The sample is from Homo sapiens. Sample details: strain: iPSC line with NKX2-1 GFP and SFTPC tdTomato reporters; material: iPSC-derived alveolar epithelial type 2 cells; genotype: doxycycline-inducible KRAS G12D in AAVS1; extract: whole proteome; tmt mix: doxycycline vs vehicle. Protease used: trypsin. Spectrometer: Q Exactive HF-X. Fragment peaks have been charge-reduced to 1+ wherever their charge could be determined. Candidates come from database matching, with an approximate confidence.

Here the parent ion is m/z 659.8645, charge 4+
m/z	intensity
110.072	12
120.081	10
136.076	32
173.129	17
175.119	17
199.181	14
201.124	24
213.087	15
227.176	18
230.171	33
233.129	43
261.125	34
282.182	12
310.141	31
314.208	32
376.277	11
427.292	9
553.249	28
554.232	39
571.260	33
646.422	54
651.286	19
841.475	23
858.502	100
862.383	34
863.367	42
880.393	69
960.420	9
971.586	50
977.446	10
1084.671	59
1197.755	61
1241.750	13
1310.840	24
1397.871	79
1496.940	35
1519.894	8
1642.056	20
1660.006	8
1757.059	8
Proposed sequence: QNGRDPPDPYVSLLLLPDK[TMT6plex]NR (prob. 99%)
Calculated monoisotopic mass: 2635.4285 Da | Precursor error: +0.2 ppm | Cleavages seen: 12 of 20 | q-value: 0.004 | Protein: Extended synaptotagmin-1 (ESYT1, Q9BSJ8) | Position in protein: 1000-1020
Labelled peaks: 175.119 (y1); 646.422 (y3); 858.502 (y5); 971.586 (y6); 1084.671 (y7); 1197.755 (y8); 1310.840 (y9); 1397.871 (y10); 1496.940 (y11); 1660.006 (y12); 1757.059 (y13); 571.260 (b5); 880.393 (b8); 977.446 (b9); 841.475 (y5-NH3); 553.249 (b5-H2O); 554.232 (b5-NH3); 651.286 (b6-NH3); 862.383 (b8-H2O); 863.367 (b8-NH3); 960.420 (b9-NH3); 173.129 (internal SL-CO); 199.181 (internal LL-CO); 201.124 (internal SL); 213.087 (internal DP); 227.176 (internal LL); 233.129 (internal PY-CO); 261.125 (internal PY); 310.141 (internal DPP); 314.208 (internal SLL); 427.292 (internal SLLL); 136.076 (imm Y); 230.171 (cleaved tag)